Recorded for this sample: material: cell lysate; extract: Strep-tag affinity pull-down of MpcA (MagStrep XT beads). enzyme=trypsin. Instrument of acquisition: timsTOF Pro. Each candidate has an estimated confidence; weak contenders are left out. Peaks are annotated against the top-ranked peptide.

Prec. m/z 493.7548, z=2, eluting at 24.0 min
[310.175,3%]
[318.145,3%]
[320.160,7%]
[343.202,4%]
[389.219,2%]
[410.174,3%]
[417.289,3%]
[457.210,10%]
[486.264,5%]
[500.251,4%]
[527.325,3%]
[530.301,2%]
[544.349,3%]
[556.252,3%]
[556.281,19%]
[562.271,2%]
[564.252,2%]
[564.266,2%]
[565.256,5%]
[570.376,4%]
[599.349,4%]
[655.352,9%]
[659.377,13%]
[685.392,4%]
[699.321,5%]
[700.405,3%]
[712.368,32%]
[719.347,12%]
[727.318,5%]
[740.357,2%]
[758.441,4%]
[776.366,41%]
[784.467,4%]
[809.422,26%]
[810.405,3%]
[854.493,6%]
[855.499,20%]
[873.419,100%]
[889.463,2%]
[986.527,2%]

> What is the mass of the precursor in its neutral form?
Evaluating 2 × (m/z − 1.00728) gives 985.495 Da.

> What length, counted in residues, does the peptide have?
8 residues.

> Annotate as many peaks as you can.
310.18 = y2; 318.15 = int PGY; 320.16 = int GYV; 410.17 = int YVM[Oxidation]; 457.21 = y3; 530.30 = b5; 556.28 = y4; 564.25 = int PGYVM[Oxidation]; 712.37 = y6-CH4SO; 719.35 = y5; 727.32 = int PGYVM[Oxidation]Y; 776.37 = y6; 809.42 = y7-CH4SO; 873.42 = y7

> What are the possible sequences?
LPGYVM[Oxidation]YK
Confidence in the match: near certain